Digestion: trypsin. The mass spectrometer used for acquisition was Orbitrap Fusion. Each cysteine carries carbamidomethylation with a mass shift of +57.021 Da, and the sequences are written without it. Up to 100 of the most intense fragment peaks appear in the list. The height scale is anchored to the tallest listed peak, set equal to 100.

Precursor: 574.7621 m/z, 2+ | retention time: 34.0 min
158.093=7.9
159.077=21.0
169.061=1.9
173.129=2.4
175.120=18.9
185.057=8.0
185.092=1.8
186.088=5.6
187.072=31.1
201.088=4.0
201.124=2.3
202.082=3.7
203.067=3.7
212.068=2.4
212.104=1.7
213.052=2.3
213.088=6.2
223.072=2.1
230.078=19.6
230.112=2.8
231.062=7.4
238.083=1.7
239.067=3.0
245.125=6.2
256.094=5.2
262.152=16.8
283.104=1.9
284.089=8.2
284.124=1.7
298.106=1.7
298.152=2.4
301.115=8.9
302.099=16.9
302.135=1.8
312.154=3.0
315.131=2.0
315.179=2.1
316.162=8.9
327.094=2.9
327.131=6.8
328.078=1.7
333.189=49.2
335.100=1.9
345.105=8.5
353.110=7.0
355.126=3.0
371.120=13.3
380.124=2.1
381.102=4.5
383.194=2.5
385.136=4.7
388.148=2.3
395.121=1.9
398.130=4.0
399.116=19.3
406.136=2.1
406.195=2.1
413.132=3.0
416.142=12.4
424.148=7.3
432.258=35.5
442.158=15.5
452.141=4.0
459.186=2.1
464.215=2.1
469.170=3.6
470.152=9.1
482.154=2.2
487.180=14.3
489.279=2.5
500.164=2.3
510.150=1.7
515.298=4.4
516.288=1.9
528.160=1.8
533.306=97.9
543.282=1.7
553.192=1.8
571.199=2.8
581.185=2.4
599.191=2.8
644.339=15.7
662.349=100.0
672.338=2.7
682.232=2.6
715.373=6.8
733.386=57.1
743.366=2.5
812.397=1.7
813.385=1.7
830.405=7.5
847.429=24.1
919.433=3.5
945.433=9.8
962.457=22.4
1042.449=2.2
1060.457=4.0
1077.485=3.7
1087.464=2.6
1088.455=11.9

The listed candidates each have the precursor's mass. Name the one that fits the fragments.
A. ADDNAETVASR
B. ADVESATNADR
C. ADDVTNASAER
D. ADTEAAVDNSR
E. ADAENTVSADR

A
The b and y ions that match come to 14 for A, 4 for B, 6 for C, 5 for D and 4 for E.

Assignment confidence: firm, 99%
Fragment ions: 158.093 -> y1-NH3; 159.077 -> a2; 169.061 -> b2-H2O; 173.129 -> int. TV-CO; 175.120 -> y1; 186.088 -> int. NA; 187.072 -> b2; 201.088 -> int. AE; 201.124 -> int. TV; 202.082 -> int. DN-CO; 203.067 -> int. DD-CO; 230.078 -> int. DN; 231.062 -> int. DD; 245.125 -> y2-NH3; 262.152 -> y2; 284.089 -> b3-H2O; 284.124 -> int. AET-H2O; 301.115 -> int. DNA; 302.099 -> b3; 302.135 -> int. AET; 315.131 -> int. NAE; 315.179 -> y3-H2O; 316.162 -> y3-NH3; 333.189 -> y3; 345.105 -> int. DDN; 388.148 -> a4; 398.130 -> b4-H2O; 399.116 -> b4-NH3; 416.142 -> b4; 432.258 -> y4; 459.186 -> a5; 469.170 -> b5-H2O; 470.152 -> b5-NH3; 487.180 -> b5; 515.298 -> y5-H2O; 533.306 -> y5; 599.191 -> b6-NH3; 644.339 -> y6-H2O; 662.349 -> y6; 715.373 -> y7-H2O; 733.386 -> y7; 830.405 -> y8-NH3; 847.429 -> y8; 945.433 -> y9-NH3; 962.457 -> y9; 1060.457 -> y10-NH3; 1077.485 -> y10